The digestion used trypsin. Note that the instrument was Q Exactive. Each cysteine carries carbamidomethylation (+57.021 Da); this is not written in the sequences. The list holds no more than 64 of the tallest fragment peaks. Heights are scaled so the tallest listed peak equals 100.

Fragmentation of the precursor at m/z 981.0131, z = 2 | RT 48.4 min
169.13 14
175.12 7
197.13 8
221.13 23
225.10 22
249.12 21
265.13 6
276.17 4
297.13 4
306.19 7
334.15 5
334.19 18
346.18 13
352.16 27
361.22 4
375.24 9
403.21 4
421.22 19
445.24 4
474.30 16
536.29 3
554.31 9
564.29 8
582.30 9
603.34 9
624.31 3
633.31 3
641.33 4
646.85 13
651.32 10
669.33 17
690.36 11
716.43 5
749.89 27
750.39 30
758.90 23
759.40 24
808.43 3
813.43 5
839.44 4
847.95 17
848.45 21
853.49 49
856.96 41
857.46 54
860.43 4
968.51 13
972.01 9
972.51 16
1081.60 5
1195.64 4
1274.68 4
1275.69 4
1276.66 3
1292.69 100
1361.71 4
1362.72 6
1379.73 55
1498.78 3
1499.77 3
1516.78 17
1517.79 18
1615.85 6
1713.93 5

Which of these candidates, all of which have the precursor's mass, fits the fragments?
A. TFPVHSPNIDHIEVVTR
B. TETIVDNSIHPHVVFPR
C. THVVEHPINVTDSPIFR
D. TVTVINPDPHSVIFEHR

Candidate A: TFPVHSPNIDHIEVVTR. Compare the matched b and y ions: 24 for A, 5 for B, 1 for C and 1 for D.

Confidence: secure, 99%
Annotated peaks:
y11+ 1292.69
y12+ 1379.73
y15++ isotope 857.46
y7+ 853.49
y15++ 856.96
y13-H2O++ isotope 750.39
y13-H2O++ 749.89
y13++ isotope 759.40
y13++ 758.90
a2+ 221.13
internal-HS 225.10
b2+ 249.12
y15-H2O++ isotope 848.45
internal-PVHS 421.22
y13+ isotope 1517.79
internal-PVH 334.19
b6+ 669.33
y13+ 1516.78
y15-H2O++ 847.95
p-NH3++ 972.51
y4+ 474.30
internal-PV-CO 169.13
b3+ 346.18
y8+ 968.51
y11++ 646.85
y12++ 690.36
b6-H2O+ 651.32
y5+ 603.34
p-H2O++ 972.01
a5+ 554.31
y3+ 375.24
b5+ 582.30
b5-H2O+ 564.29
internal-PV 197.13
y1+ 175.12
y14+ 1615.85
y12-H2O+ isotope 1362.72
y6+ 716.43
y9+ 1081.60
a6+ 641.33
y12-H2O+ 1361.71
y11-H2O+ isotope 1275.69
b4+ 445.24
y2+ 276.17
y10+ 1195.64
y11-H2O+ 1274.68
y13-H2O+ 1498.78
y14++ 808.43
y13-NH3+ 1499.77